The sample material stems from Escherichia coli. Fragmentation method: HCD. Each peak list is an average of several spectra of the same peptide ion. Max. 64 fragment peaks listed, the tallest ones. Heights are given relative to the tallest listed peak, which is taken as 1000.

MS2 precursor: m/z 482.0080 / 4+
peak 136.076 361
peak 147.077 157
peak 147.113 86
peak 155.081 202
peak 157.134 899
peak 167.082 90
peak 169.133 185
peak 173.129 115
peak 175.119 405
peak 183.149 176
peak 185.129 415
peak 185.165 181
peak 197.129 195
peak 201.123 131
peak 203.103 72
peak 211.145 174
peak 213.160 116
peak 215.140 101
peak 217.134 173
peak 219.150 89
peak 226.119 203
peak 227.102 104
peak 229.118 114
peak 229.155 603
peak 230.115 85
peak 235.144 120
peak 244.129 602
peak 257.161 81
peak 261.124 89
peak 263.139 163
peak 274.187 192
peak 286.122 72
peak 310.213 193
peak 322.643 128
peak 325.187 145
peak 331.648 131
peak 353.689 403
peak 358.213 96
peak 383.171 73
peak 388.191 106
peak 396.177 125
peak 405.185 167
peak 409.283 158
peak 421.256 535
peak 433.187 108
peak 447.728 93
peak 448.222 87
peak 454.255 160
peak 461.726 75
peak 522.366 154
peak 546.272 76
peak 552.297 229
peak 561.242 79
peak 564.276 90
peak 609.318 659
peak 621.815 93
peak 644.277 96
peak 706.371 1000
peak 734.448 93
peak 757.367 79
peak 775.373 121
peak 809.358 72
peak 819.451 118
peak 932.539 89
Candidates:
1) AIFPNPDHTLLPGMFVR [0.99]
PTMs: none | Elemental formula: C90H137N23O22S | Calculated monoisotopic mass: 1924.0029 Da | Backbone bonds with an ion: 9 of 16 | Order not shown by the fragments: A1-I2, F3-T9
Assignments:
peak 136.076 361 ?
peak 147.077 157 ?
peak 147.113 86 ?
peak 155.081 202 ?
peak 157.134 899 a2
peak 167.082 90 ?
peak 169.133 185 ?
peak 173.129 115 ?
peak 175.119 405 y1
peak 183.149 176 ?
peak 185.129 415 b2
peak 185.165 181 ?
peak 197.129 195 ?
peak 201.123 131 ?
peak 203.103 72 ?
peak 211.145 174 ?
peak 213.160 116 ?
peak 215.140 101 ?
peak 217.134 173 ?
peak 219.150 89 ?
peak 226.119 203 ?
peak 227.102 104 ?
peak 229.118 114 ?
peak 229.155 603 ?
peak 230.115 85 ?
peak 235.144 120 ?
peak 244.129 602 ?
peak 257.161 81 y2-17
peak 261.124 89 ?
peak 263.139 163 ?
peak 274.187 192 y2
peak 286.122 72 internal PGM
peak 310.213 193 ?
peak 322.643 128 ?
peak 325.187 145 ?
peak 331.648 131 ?
peak 353.689 403 y6(2+)
peak 358.213 96 internal IFP
peak 383.171 73 ?
peak 388.191 106 ?
peak 396.177 125 ?
peak 405.185 167 ?
peak 409.283 158 ?
peak 421.256 535 y3
peak 433.187 108 internal PGMF
peak 447.728 93 ?
peak 448.222 87 ?
peak 454.255 160 ?
peak 461.726 75 ?
peak 522.366 154 ?
peak 546.272 76 ?
peak 552.297 229 y4
peak 561.242 79 internal PNPDH
peak 564.276 90 internal PDHTL
peak 609.318 659 y5
peak 621.815 93 ?
peak 644.277 96 ?
peak 706.371 1000 y6
peak 734.448 93 ?
peak 757.367 79 ?
peak 775.373 121 ?
peak 809.358 72 ?
peak 819.451 118 y7
peak 932.539 89 y8